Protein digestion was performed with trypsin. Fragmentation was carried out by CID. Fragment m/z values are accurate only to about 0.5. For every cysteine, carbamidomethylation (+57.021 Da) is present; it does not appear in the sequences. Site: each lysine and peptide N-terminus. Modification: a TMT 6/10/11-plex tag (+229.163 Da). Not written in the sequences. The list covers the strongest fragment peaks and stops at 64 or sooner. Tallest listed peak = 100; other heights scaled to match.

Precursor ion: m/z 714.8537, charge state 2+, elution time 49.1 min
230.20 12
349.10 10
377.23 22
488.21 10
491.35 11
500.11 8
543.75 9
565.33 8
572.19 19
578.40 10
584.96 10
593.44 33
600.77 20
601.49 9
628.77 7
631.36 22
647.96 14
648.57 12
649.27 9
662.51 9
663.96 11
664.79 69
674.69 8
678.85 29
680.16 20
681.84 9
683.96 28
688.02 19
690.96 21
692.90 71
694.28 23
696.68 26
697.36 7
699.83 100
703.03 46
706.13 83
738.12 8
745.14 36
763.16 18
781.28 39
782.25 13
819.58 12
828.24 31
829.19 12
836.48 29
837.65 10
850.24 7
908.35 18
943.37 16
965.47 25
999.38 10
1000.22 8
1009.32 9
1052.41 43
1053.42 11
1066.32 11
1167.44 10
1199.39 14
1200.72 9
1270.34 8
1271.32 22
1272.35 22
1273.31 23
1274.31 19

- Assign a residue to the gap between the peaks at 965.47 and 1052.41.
  The spacing comes out at 86.94. That corresponds to serine (S), residue mass 87.03.

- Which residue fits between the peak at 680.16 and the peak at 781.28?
  Difference 101.12, in line with threonine (T) (residue mass 101.05).

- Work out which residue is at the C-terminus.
  Arginine (R)

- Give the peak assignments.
  836.48 = y8+; 965.47 = y9+ +E; 1052.41 = y10+ +S; 377.23 = b1+ +F; 593.44 = b3+ +SE; 680.16 = b4+ +S; 781.28 = b5+ +T; 1009.32 = b7+ +PM; 1066.32 = b8+ +G; 1167.44 = b9+ +T; 631.36 = y6-NH3+; 349.10 = a1+; 565.33 = a3+; 850.24 = a6+; 706.13 = precursor-H2O++; 782.25 = b5+ isotope; 837.65 = y8+ isotope; 1053.42 = y10+ isotope

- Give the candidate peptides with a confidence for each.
  FSESTPMGTSR
Assignment confidence: very high